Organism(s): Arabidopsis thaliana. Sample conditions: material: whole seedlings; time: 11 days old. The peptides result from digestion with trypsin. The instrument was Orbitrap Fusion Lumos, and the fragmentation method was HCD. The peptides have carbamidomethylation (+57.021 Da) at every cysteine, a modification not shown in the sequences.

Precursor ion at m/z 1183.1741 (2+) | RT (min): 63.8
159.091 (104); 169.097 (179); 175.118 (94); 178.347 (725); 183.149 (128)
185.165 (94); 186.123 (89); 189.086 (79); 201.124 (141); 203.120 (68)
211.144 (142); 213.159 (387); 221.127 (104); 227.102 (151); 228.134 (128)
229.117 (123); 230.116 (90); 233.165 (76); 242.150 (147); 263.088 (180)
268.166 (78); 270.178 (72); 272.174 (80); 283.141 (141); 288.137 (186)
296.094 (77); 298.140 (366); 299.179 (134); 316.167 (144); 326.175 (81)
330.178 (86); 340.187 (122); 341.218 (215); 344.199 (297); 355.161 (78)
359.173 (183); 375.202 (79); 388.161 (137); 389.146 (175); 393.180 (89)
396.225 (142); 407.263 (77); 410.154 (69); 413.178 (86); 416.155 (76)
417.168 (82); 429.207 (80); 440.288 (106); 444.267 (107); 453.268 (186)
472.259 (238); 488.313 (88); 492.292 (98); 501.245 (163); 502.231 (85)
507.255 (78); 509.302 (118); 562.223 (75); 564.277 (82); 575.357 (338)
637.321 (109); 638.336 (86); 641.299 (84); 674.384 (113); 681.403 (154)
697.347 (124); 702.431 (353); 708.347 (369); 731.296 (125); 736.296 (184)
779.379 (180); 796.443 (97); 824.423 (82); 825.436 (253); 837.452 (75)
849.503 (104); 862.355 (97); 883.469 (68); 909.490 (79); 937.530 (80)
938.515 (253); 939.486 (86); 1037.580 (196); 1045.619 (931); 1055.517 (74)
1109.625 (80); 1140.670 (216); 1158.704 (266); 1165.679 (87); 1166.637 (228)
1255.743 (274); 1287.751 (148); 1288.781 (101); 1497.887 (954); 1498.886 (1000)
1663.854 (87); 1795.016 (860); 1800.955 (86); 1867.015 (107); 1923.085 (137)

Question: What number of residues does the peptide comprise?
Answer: Residue count: 22.

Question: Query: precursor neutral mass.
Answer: 2364.334 Da, found by subtracting 1.00728 from the m/z and multiplying the difference by 2.

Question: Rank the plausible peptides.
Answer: LVMVGAPAEPLELPVFPLIFGR 0.99

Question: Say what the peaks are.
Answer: y1 (175.118); a2 (185.165); b2 (213.159); VGA internal (228.134); MVG internal (288.137); PAE internal (298.140); EPL internal (340.187); b3 (344.199); MVGA internal (359.173); PLEL internal (453.268); y4 (492.292); PAEPLE internal (637.321); y6 (702.431); y7 (849.503); y9 (1045.619); y10 (1158.704); y11 (1287.751); y13 (1497.887); y13 M+1 (1498.886); y16 (1795.016); y18 (1923.085)

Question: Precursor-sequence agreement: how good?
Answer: Theory gives m/z 1183.1712; the error is then +2.4 ppm.

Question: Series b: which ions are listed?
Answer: b2 and b3.

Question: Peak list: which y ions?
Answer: y1, y4, y6, y7, y9, y10, y11, y13, y16 and y18.